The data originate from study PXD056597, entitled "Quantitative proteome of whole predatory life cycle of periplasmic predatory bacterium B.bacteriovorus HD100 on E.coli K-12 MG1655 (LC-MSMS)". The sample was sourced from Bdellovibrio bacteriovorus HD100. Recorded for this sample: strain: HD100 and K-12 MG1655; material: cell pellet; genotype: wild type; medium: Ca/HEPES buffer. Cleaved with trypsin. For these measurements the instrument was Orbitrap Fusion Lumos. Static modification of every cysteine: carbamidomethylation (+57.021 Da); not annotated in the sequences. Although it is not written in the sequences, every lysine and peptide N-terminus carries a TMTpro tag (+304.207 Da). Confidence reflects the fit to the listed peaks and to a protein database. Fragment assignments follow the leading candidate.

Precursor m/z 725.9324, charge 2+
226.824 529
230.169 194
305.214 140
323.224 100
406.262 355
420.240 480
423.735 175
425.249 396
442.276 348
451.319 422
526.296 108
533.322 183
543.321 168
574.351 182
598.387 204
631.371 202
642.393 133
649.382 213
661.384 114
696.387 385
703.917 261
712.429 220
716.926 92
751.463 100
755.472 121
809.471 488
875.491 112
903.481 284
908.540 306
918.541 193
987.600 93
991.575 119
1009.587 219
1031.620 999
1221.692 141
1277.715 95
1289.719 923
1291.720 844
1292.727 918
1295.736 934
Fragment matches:
  442.276 y_4
  543.321 y_5
  642.393 y_6
  755.472 y_7
  918.541 y_8
  1031.620 y_9
  420.240 b_1
  533.322 b_2
  696.387 b_3
  809.471 b_4
  908.540 b_5
  1009.587 b_6
  425.249 y_4-17
  526.296 y_5-17
  991.575 b_6-18
  716.926 parent-18^2
  305.214 intact tag
Top hit: DLYLVTPGIR - 99%
Mods: only the fixed ones
Precursor mass error: -0.9 ppm
Explained intensity: 39%
Bonds covered: 6 of 9
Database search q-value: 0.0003
Source protein: Orotidine 5'-phosphate decarboxylase (pyrF, Q6MIZ8)
Residues: 177-186
Protein's organism: Bdellovibrio bacteriovorus
Measured neutral mass: 1449.850 Da
Residues the ladder does not order: P7-R10